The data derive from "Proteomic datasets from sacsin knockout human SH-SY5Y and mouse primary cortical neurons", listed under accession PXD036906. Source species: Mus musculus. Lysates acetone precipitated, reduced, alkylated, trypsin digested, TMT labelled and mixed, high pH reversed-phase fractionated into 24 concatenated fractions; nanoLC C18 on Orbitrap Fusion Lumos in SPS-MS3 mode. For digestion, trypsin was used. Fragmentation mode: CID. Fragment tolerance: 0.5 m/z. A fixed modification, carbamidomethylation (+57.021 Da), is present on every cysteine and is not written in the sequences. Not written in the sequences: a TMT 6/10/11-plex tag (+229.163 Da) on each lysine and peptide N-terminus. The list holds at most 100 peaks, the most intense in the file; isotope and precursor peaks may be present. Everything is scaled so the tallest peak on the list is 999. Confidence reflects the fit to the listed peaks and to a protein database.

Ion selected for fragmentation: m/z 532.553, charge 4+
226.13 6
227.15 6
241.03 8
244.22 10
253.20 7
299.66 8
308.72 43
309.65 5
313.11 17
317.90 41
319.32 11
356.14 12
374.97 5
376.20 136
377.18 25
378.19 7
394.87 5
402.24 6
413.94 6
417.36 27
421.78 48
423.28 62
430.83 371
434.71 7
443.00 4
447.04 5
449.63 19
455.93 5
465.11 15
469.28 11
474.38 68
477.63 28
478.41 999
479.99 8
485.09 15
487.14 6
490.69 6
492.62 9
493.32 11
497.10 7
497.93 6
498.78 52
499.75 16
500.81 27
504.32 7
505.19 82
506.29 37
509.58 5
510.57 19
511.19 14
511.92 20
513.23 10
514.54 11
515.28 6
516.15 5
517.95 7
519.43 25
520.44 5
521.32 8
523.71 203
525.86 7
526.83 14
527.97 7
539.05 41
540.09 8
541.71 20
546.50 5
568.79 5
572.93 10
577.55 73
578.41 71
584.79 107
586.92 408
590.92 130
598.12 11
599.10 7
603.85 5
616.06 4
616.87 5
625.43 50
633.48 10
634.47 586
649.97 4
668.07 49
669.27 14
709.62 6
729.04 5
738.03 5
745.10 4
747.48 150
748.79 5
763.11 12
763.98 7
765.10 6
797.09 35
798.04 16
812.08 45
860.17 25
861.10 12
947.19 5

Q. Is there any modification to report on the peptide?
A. No, none to report.

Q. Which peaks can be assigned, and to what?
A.
y1	376.20
y2	505.19
y3 2+	317.90
y5 2+	430.83
y6 2+	474.38
y8 2+	586.92
b5 2+	478.41
b7 2+	590.92
b10 2+	747.48
b11 2+	812.08
b8-H2O 2+	625.43
b8 2+ or y3	634.47
y1 isotope	377.18
y2 isotope	506.29

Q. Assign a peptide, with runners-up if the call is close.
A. DGPVKPQSPEEEK
Conf.: 99%
Could also be: none in contention

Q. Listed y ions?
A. y1, y2, y3, y5, y6 and y8.

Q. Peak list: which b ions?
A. b5, b7, b10 and b11.

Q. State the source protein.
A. Zinc transporter SLC39A7 (Slc39a7, Q31125), residues 305 to 317.